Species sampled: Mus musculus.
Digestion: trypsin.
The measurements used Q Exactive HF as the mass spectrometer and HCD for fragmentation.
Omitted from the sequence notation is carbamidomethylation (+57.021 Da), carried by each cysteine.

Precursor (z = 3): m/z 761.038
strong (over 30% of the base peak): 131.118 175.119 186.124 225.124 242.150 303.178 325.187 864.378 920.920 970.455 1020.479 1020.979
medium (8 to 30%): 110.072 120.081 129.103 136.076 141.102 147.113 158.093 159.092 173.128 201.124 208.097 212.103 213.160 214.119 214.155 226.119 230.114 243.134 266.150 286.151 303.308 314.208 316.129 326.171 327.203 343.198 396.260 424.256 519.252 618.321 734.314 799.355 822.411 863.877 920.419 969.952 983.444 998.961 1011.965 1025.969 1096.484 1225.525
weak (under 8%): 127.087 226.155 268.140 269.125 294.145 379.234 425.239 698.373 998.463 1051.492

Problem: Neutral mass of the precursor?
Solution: 2280.092 Da, the result of (m/z minus 1.00728) times 3.

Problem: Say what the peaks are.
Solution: 175.119 is y1 +R | 303.178 is y2 +Q | 519.252 is y4 +SE | 618.321 is y5 +V | 822.411 is y7 +GF | 1096.484 is y9 +NC | 1225.525 is y10 +E | 799.355 is y13^2+ +SER | 863.877 is y14^2+ +E | 920.419 is y15^2+ +L | 969.952 is y16^2+ +V | 1020.479 is y17^2+ +T | 242.150 is b2 +LQ | 343.198 is b3 +T | 158.093 is y1-17 | 286.151 is y2-17 | 1011.965 is y17-17^2+ | 225.124 is b2-17 | 325.187 is b3-18 | 326.171 is b3-17 | 424.256 is b4-18 | 425.239 is b4-17 | 214.155 is a2 | 173.128 is int(TV-28) | 201.124 is int(TV) | 212.103 is int(QT-18) | 213.160 is int(VL) | 230.114 is int(QT) | 243.134 is int(LE) | 314.208 is int(TVL) | 120.081 is imm. F | 864.378 is y14^2+ iso1 | 920.920 is y15^2+ iso1 | 970.455 is y16^2+ iso1 | 1020.979 is y17^2+ iso1

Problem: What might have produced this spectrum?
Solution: LQTVLESERENCGFVSEQR
ID confidence: 0.99
Competing matches: none close

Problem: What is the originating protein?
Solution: Sodium channel and clathrin linker 1 (Sclt1, G5E861), residues 495 to 513 (other genes whose proteins hold it: 1).

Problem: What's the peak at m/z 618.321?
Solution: The peak at m/z 618.321 comes from y5, that is, the last 5 residues (VSEQR), charge 1+.

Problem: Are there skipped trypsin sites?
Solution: 1 (after R9).

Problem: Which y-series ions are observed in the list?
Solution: y1, y2, y4, y5, y7, y9, y10, y13, y14, y15, y16 and y17.